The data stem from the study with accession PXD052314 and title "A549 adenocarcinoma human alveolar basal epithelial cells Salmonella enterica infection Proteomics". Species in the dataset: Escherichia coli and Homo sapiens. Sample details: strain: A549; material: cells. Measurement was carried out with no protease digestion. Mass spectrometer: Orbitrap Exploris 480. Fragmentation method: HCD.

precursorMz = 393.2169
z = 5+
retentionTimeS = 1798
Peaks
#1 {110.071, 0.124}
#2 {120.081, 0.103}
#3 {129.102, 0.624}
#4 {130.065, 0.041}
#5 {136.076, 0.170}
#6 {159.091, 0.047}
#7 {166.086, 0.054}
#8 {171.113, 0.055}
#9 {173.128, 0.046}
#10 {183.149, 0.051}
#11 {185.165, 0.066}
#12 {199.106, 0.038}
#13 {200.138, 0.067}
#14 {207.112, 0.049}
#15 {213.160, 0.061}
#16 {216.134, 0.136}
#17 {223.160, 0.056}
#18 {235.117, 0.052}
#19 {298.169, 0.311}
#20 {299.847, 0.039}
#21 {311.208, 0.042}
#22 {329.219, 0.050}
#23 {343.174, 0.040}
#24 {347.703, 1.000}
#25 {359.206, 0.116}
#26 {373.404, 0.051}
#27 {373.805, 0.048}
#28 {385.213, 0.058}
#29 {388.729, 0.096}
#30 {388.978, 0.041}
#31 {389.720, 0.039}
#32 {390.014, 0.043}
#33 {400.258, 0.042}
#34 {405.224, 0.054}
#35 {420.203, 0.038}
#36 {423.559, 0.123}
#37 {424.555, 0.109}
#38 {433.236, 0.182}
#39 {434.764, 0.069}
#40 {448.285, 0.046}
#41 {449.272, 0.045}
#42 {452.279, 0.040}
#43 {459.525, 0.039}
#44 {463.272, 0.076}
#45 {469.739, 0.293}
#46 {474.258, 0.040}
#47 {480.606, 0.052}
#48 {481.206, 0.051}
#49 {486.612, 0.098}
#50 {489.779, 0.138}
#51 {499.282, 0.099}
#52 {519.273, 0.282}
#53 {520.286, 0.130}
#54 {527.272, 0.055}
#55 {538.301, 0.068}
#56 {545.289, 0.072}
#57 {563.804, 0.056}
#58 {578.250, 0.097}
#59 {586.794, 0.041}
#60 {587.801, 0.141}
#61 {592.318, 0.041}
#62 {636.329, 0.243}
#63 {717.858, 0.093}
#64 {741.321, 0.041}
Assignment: SKIAKYPHVEDYRRTV (confidence 99%)
Mods: none
Molecular formula: C88H140N26O25
Calculated monoisotopic mass: 1961.0483 Da
Precursor mass error: -0.1 ppm
Matched intensity: 49%
Backbone bonds with an ion: 10 of 15
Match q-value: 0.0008
Species: Homo sapiens
Measured neutral mass: 1961.048 Da
Interpreted peaks: y5²⁺ at 347.70, y7²⁺ at 469.74, y8²⁺ at 519.27, y10²⁺ at 636.33, imm(Y) at 136.08, y9²⁺ at 587.80, b2 at 216.13, imm(H) at 110.07, b11³⁺ at 423.56, y10³⁺ at 424.56, y11²⁺ at 717.86, b8²⁺ at 463.27, y13³⁺ at 545.29, internal AK at 200.14, b10³⁺ at 385.21, y6²⁺ at 405.22, internal PH at 235.12, internal HVED at 481.21, b3 at 329.22, b4 at 400.26, b3-H2O at 311.21, internal PHVEDY at 741.32, b2-NH3 at 199.11